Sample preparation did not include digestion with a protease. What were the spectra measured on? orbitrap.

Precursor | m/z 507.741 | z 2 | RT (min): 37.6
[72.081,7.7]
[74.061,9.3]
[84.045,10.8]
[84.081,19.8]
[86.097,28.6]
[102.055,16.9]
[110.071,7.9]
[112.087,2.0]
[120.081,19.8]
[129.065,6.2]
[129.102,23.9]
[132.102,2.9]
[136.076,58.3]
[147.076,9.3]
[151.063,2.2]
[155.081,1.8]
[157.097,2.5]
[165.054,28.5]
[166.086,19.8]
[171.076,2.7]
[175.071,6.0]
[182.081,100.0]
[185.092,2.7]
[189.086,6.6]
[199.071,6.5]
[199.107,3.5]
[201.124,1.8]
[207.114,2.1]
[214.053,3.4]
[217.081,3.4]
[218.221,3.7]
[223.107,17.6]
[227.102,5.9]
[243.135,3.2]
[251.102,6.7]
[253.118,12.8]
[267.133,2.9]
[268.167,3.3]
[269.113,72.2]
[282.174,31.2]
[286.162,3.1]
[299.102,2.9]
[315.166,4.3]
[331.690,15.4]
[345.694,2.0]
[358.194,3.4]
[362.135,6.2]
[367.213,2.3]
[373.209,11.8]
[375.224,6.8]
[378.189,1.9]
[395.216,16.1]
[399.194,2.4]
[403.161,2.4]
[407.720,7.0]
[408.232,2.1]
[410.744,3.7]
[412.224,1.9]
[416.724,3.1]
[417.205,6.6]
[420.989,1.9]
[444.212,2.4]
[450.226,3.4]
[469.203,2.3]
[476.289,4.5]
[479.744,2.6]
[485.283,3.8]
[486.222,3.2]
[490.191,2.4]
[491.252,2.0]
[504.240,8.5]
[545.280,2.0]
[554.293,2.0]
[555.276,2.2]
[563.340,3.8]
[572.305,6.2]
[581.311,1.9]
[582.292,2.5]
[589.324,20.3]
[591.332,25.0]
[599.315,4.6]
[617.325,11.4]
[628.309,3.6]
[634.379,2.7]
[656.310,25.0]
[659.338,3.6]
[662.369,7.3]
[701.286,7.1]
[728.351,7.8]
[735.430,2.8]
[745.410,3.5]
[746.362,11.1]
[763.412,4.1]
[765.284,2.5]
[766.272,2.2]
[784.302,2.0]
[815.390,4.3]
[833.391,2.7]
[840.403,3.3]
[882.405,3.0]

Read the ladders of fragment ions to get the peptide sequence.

In neutral form, the 2+ precursor at m/z 507.741 has a mass of 1013.467 Da.

From the C-terminus, the y series, with water plus one proton (19.018) as its origin:
y1 182.081: +163.063 = Y
y2 269.113: +87.032 = S
y? 840.403: +571.290 = a gap (residues unknown)
Difference between MH+ and the last y ion: 174.07 = a mass that would fit S + S

b-ion ladder, read starting at the N-terminus, from a single proton (1.007):
b2 175.071: +174.064 = a gap that could be A + C, or S + S
b4 417.205: +242.134 = a gap that could be E + L/I, or K + N
b5 504.240: +87.035 = S
b6 617.325: +113.085 = L/I
b7 746.362: +129.037 = E
b8 833.391: +87.029 = S
From the last b ion to the whole peptide (MH+ - H2O): 163.07 = Y

Putting the steps together: {174.064}{242.134}SLESY. This is not a full sequence. L stands for leucine or isoleucine, which have the same mass.

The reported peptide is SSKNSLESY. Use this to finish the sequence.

SS weighs 174.064, for the gap of 174.064.
KN weighs 242.138, for the gap of 242.134.
Peptide mass: 1013.467 Da (calculated).

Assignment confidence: almost certain, 99%
Marked peaks: y1 at 182.081 | y2 at 269.113 | immonium Y at 136.076 | immonium L/I at 86.097 | a6 at 589.324 | immonium K-NH3 at 84.081 | immonium E at 102.055 | b6 at 617.325 | b7 at 746.362 | immonium E-H2O at 84.045 | a2 at 147.076 | b5 at 504.240 | b7-H2O at 728.351 | y2-H2O at 251.102 | b4 at 417.205 | b2 at 175.071 | b6-H2O at 599.315 | internal NSL at 315.166 | b8-H2O at 815.390 | y7 at 840.403 | b5-H2O at 486.222 | b8 at 833.391 | b4-H2O at 399.194